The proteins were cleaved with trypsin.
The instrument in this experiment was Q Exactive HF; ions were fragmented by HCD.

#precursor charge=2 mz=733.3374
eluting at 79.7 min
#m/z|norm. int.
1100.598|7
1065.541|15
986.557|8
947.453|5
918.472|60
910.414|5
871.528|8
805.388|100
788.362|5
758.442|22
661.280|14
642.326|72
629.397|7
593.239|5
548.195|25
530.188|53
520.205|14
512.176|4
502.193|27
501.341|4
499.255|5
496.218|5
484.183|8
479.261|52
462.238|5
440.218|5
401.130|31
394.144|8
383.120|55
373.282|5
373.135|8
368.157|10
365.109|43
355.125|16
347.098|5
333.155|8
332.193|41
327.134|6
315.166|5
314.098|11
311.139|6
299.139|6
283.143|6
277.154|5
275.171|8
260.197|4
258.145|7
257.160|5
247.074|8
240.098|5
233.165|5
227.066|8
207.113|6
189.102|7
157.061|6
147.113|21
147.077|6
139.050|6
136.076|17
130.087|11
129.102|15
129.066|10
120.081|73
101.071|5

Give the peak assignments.
147.11 is y1; 275.17 is y2; 332.19 is y3; 479.26 is y4; 642.33 is y5; 805.39 is y6; 918.47 is y7; 1065.54 is y8; 227.07 is b2; 314.10 is b3; 401.13 is b4; 548.20 is b5; 661.28 is b6; 129.10 is y1-H2O; 130.09 is y1-NH3; 257.16 is y2-H2O; 258.15 is y2-NH3; 315.17 is y3-NH3; 462.24 is y4-NH3; 788.36 is y6-NH3; 383.12 is b4-H2O; 530.19 is b5-H2O; 373.14 is a4; 520.21 is a5; 277.15 is int. LY; 283.14 is int. YF-CO; 299.14 is int. YY-CO; 311.14 is int. YF; 327.13 is int. YY; 333.16 is int. FGQ; 440.22 is int. LYY; 496.22 is int. YFGQ; 101.07 is Q immonium; 120.08 is F immonium; 136.08 is Y immonium

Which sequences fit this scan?
[Gln->pyro-Glu]-QDSSFLYYFGQK
Certainty: very strong
Another precursor seems to contribute: MDFAQM[Oxidation]DELNDIEQQLIK/3 at m/z 733.01, with 247.07 is b2; 260.20 is y2; 373.28 is y3; 394.14 is b3; 501.34 is y4; 593.24 is b5; 629.40 is y5; 758.44 is y6; 871.53 is y7; 986.56 is y8; 1100.60 is y9